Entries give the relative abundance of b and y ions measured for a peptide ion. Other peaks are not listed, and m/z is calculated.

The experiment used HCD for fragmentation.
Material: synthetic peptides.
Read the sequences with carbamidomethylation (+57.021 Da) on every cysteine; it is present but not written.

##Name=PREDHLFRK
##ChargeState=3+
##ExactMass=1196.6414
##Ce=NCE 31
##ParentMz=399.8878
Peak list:
147.113 = 140 (y1), 225.645 = 20 (y3²⁺),
249.619 = 160 (b4²⁺), 254.161 = 110 (b2),
282.187 = 150 (y4²⁺), 303.214 = 80 (y2),
318.148 = 709 (b5²⁺), 350.716 = 350 (y5²⁺),
374.690 = 100 (b6²⁺), 383.204 = 80 (b3),
408.230 = 60 (y6²⁺), 448.225 = 20 (b7²⁺),
450.282 = 999 (y3), 472.751 = 20 (y7²⁺),
498.231 = 979 (b4), 526.275 = 70 (b8²⁺),
550.802 = 30 (y8²⁺), 563.366 = 809 (y4),
635.290 = 599 (b5), 700.425 = 30 (y5)

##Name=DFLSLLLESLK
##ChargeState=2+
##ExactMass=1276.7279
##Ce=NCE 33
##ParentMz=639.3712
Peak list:
147.113 = 100 (y1), 260.197 = 50 (y2),
263.103 = 999 (b2), 347.229 = 250 (y3),
376.187 = 160 (b3), 463.219 = 80 (b4),
476.271 = 220 (y4), 576.303 = 30 (b5),
589.356 = 330 (y5), 689.387 = 30 (b6),
702.440 = 460 (y6), 815.524 = 330 (y7),
902.556 = 989 (y8), 1015.640 = 420 (y9)

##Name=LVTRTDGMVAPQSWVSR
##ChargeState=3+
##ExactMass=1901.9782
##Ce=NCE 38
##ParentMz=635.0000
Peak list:
175.119 = 190 (y1), 213.160 = 30 (b2),
262.151 = 120 (y2), 361.219 = 120 (y3),
430.225 = 220 (y7²⁺), 470.309 = 30 (b4),
547.299 = 150 (y4), 634.331 = 619 (y5),
635.335 = 340 (b12²⁺), 686.383 = 250 (b6),
743.405 = 290 (b7), 762.389 = 370 (y6),
859.442 = 999 (y7), 874.445 = 849 (b8),
895.454 = 20 (y16²⁺), 930.479 = 160 (y8),
973.514 = 250 (b9), 1044.551 = 200 (b10)

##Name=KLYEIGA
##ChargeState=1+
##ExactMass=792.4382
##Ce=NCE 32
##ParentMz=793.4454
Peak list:
147.076 = 100 (y2), 242.186 = 170 (b2),
260.160 = 430 (y3), 389.203 = 40 (y4),
405.250 = 450 (b3), 534.292 = 729 (b4),
552.266 = 130 (y5), 647.376 = 999 (b5),
665.350 = 30 (y6), 704.398 = 140 (b6)

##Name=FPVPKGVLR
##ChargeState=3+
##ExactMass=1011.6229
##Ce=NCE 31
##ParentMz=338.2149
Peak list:
175.119 = 110 (y1), 245.128 = 50 (b2),
286.698 = 90 (y5²⁺), 288.203 = 120 (y2),
335.224 = 819 (y6²⁺), 384.758 = 90 (y7²⁺),
387.271 = 50 (y3), 433.285 = 20 (y8²⁺),
444.293 = 619 (y4), 572.388 = 280 (y5),
669.441 = 999 (y6), 768.509 = 20 (y7)

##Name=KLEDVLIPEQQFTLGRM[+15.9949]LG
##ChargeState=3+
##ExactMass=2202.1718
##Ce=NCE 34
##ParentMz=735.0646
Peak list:
189.123 = 110 (y2), 242.186 = 90 (b2),
331.686 = 30 (y6²⁺), 336.159 = 40 (y3),
371.229 = 70 (b3), 382.210 = 30 (y7²⁺),
486.256 = 150 (b4), 492.260 = 70 (y4),
549.281 = 589 (y5), 583.803 = 30 (y10²⁺),
585.324 = 260 (b5), 662.365 = 300 (y6),
696.851 = 150 (y12²⁺), 698.408 = 589 (b6),
763.413 = 480 (y7), 811.492 = 999 (b7),
910.482 = 290 (y8), 1037.588 = 90 (b9),
1038.540 = 150 (y9), 1165.646 = 50 (b10),
1166.599 = 60 (y10), 1293.705 = 20 (b11)

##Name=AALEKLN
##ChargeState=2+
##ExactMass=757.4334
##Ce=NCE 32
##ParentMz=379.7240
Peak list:
133.061 = 220 (y1), 143.081 = 639 (b2),
246.145 = 280 (y2), 308.687 = 120 (y5²⁺),
374.240 = 809 (y3), 503.282 = 999 (y4),
616.366 = 420 (y5), 687.404 = 100 (y6)

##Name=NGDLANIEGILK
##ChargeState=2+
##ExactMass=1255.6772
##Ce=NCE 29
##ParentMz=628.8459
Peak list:
147.113 = 170 (y1), 172.072 = 779 (b2),
260.197 = 270 (y2), 287.099 = 999 (b3),
373.281 = 40 (y3), 400.183 = 200 (b4),
430.302 = 280 (y4), 471.220 = 100 (b5),
485.800 = 20 (y9²⁺), 559.345 = 370 (y5),
585.263 = 30 (b6), 672.429 = 260 (y6),
698.347 = 40 (b7), 786.472 = 729 (y7),
857.509 = 999 (y8), 970.593 = 370 (y9),
997.495 = 10 (b10), 1085.620 = 160 (y10),
1142.642 = 50 (y11)

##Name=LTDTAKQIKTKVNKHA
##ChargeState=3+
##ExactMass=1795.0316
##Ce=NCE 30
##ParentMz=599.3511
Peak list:
215.139 = 272 (b2), 227.114 = 545 (y2),
330.166 = 45 (b3), 399.235 = 91 (y7²⁺),
431.214 = 45 (b4), 469.252 = 45 (y4),
568.320 = 91 (y5), 583.854 = 45 (y10²⁺),
614.867 = 91 (b11²⁺), 647.901 = 182 (y11²⁺),
683.420 = 182 (y12²⁺), 696.415 = 45 (y6),
721.422 = 45 (b13²⁺), 733.944 = 227 (y13²⁺),
758.404 = 91 (b7), 785.470 = 545 (b14²⁺),
791.457 = 999 (y14²⁺), 797.463 = 182 (y7),
841.981 = 590 (y15²⁺), 871.488 = 91 (b8),
925.558 = 45 (y8)

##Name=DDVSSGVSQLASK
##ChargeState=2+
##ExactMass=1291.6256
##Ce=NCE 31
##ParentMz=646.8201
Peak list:
147.113 = 150 (y1), 231.061 = 490 (b2),
234.145 = 150 (y2), 305.182 = 170 (y3),
330.130 = 390 (b3), 417.162 = 120 (b4),
418.266 = 120 (y4), 438.743 = 20 (y9²⁺),
504.194 = 10 (b5), 546.325 = 60 (y5),
561.215 = 30 (b6), 633.357 = 430 (y6),
660.284 = 20 (b7), 732.425 = 110 (y7),
789.446 = 430 (y8), 876.479 = 509 (y9),
963.511 = 999 (y10), 1062.579 = 50 (y11)